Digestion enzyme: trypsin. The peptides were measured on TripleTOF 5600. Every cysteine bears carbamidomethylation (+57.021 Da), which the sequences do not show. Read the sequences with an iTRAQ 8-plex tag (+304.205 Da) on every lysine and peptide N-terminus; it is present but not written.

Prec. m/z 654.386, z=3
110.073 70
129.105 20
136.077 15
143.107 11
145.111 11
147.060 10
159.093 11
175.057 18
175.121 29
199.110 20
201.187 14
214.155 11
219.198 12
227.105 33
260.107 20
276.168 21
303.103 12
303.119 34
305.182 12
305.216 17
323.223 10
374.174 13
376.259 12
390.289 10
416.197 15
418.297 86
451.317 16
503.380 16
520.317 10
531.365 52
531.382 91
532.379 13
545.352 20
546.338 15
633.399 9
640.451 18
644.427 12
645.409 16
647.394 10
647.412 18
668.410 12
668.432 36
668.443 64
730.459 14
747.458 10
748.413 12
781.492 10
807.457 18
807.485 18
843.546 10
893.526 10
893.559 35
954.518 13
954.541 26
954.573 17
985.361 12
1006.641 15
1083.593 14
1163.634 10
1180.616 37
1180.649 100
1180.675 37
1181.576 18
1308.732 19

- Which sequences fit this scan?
  ILHIPEFYVGSILR
Certainty: 99%
Other contenders: n/a

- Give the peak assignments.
  175.121 (y(1)); 545.352 (y(5)); 807.485 (y(7)); 954.541 (y(8)); 1083.593 (y(9)); 1180.649 (y(10)); 418.297 (b(1)); 531.382 (b(2)); 668.443 (b(3)); 1163.634 (y(10)-NH3); 503.380 (a(2)); 640.451 (a(3)); 374.174 (int(PEF)); 110.073 (Imm-H); 136.077 (Imm-Y); 305.216 (intact tag)